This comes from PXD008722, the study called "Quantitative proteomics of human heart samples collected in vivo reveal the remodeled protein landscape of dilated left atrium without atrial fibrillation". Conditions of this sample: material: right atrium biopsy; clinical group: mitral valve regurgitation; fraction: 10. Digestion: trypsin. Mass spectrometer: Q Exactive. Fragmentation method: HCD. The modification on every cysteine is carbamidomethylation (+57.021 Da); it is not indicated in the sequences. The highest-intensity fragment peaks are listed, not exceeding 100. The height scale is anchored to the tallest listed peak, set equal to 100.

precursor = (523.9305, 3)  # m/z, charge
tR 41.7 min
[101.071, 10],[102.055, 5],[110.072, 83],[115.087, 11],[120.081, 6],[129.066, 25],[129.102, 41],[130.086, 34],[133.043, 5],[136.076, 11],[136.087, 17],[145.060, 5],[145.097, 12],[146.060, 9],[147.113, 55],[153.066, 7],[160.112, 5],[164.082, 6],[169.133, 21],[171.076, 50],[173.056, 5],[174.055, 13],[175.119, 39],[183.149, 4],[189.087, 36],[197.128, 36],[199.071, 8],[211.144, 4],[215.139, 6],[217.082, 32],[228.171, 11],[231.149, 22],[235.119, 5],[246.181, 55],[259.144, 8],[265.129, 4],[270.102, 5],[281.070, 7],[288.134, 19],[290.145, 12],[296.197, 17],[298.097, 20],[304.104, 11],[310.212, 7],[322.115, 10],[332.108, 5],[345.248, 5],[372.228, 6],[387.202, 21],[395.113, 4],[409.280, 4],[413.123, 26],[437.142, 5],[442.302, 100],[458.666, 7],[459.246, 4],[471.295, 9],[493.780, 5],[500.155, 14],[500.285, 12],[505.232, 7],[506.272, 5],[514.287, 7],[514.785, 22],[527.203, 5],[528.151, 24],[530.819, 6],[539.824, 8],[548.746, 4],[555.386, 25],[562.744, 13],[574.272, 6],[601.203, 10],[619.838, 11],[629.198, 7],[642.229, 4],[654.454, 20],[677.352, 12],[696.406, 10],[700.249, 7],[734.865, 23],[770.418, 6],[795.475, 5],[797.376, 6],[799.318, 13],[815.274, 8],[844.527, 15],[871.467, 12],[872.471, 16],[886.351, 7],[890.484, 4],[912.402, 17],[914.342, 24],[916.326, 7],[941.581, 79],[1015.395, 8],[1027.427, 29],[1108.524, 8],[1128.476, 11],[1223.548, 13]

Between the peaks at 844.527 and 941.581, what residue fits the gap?
A difference of 97.054 is observed; it matches proline (P), residue mass 97.053.

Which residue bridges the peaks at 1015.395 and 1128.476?
For a gap of 113.081, the match is leucine or isoleucine (L/I), with residue mass 113.084.

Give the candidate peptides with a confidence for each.
- TDDCHPW[+3.9949]VLPVVK, 90%

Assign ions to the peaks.
110.072 is Imm-H, 129.102 is y1-H2O, 130.086 is y1-NH3, 133.043 is Imm-C(cam), 147.113 is y1, 169.133 is internal PV-CO, 183.149 is internal LP-CO, 189.087 is a2, 197.128 is internal PV, 199.071 is b2-H2O, 211.144 is internal LP, 217.082 is b2, 228.171 is y2-H2O, 235.119 is internal HP, 246.181 is y2, 270.102 is internal CH-CO, 288.134 is internal PW[+3.9949], 296.197 is internal PVV, 298.097 is internal CH, 310.212 is internal VLP, 332.108 is b3, 345.248 is y3, 387.202 is internal PW[+3.9949]V, 409.280 is internal VLPV, 413.123 is internal DCH, 442.302 is y4, 458.666 is b7(2+), 471.295 is y8(2+), 500.285 is internal PW[+3.9949]VL, 528.151 is internal DDCH, 539.824 is y9(2+), 555.386 is y5, 601.203 is a5, 619.838 is y10(2+), 629.198 is b5, 654.454 is y6, 677.352 is y11(2+), 696.406 is internal PW[+3.9949]VLPV, 734.865 is y12(2+), 844.527 is y7, 916.326 is b7, 941.581 is y8, 1015.395 is b8, 1128.476 is b9

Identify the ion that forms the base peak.
That's y4 at m/z 442.302, in other words the last 4 residues (PVVK), charge 1+.

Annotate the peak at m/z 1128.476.
The peak at m/z 1128.476 is b9: the first 9 residues (TDDCHPWVL), charge 1+.